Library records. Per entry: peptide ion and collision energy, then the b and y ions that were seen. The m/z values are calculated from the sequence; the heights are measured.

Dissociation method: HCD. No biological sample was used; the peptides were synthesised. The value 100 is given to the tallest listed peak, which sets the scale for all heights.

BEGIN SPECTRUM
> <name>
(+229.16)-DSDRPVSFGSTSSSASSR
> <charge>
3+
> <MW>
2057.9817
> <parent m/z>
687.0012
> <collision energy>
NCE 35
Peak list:
175.119 <33> (y1),
345.197 <22> (b1),
352.182 <33> (b4²⁺),
547.256 <44> (b3),
594.284 <11> (y6),
595.804 <11> (b9²⁺),
681.316 <100> (y7),
689.844 <11> (b11²⁺),
733.360 <11> (b12²⁺),
756.874 <33> (y15²⁺),
776.876 <11> (b13²⁺),
782.364 <11> (y8),
820.392 <22> (b14²⁺),
855.910 <11> (b15²⁺),
857.903 <44> (y17²⁺),
869.396 <11> (y9),
899.426 <11> (b16²⁺),
926.417 <33> (y10),
942.942 <22> (b17²⁺),
1073.486 <11> (y11),
1160.518 <11> (y12),
1356.639 <22> (y14)
END SPECTRUM

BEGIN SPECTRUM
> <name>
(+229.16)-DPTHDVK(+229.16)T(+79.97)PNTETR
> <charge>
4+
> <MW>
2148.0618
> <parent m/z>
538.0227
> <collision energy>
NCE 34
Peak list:
175.119 <20> (y1),
276.167 <31> (y2),
340.682 <27> (b4²⁺),
345.197 <100> (b1),
359.180 <11> (y6²⁺),
398.195 <100> (b5²⁺),
405.209 <4> (y3),
417.908 <27> (b7³⁺),
442.250 <5> (b2),
447.730 <17> (b6²⁺),
506.257 <12> (y4),
536.264 <10> (y11³⁺),
543.298 <52> (b3),
602.298 <8> (y13³⁺),
620.300 <11> (y5),
626.359 <8> (b7²⁺),
628.316 <12> (y8²⁺),
677.850 <11> (y9²⁺),
680.357 <5> (b4),
717.353 <95> (y6),
735.364 <12> (y10²⁺),
795.383 <8> (b5)
END SPECTRUM

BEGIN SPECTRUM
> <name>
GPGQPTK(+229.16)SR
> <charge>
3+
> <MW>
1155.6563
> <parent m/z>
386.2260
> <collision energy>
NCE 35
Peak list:
155.081 <25> (b2),
175.119 <18> (y1),
212.103 <7> (b3),
262.151 <3> (y2),
310.208 <2> (y3²⁺),
340.162 <4> (b4),
360.732 <4> (y4²⁺),
409.258 <100> (y5²⁺),
473.288 <6> (y6²⁺),
501.798 <56> (y7²⁺),
720.457 <1> (y4),
817.509 <10> (y5)
END SPECTRUM

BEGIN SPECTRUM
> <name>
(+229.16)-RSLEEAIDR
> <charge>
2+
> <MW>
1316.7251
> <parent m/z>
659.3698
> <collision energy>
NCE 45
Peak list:
175.119 <100> (y1),
290.146 <6> (y2),
358.219 <9> (b4²⁺),
386.271 <8> (b1),
403.230 <3> (y3),
422.740 <23> (b5²⁺),
458.258 <9> (b6²⁺),
473.303 <2> (b2),
474.267 <15> (y4),
514.801 <2> (b7²⁺),
572.314 <5> (b8²⁺),
586.387 <1> (b3),
603.310 <8> (y5),
715.430 <8> (b4),
732.352 <3> (y6),
844.473 <21> (b5),
915.510 <10> (b6),
932.468 <13> (y8),
1028.594 <2> (b7),
1143.621 <10> (b8)
END SPECTRUM

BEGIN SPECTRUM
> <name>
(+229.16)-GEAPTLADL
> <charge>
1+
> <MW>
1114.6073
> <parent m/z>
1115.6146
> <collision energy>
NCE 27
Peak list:
287.192 <5> (b1),
416.234 <41> (b2),
431.250 <1> (y4),
487.271 <95> (b3),
584.324 <8> (b4),
629.350 <25> (y6),
685.372 <30> (b5),
700.388 <8> (y7),
798.456 <58> (b6),
869.493 <57> (b7),
984.520 <100> (b8)
END SPECTRUM

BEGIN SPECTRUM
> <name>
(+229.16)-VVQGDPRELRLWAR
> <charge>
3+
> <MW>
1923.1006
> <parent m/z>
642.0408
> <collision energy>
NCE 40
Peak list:
175.119 <46> (y1),
246.156 <4> (y2),
329.239 <53> (b1),
407.756 <5> (y6²⁺),
428.307 <27> (b2),
432.235 <4> (y3),
472.277 <5> (y7²⁺),
491.288 <2> (b7²⁺),
545.319 <6> (y4),
550.328 <2> (y8²⁺),
556.366 <13> (b3),
598.854 <100> (y9²⁺),
613.387 <9> (b4),
728.414 <100> (b5),
814.505 <3> (y6),
875.502 <2> (b13²⁺),
943.547 <3> (y7)
END SPECTRUM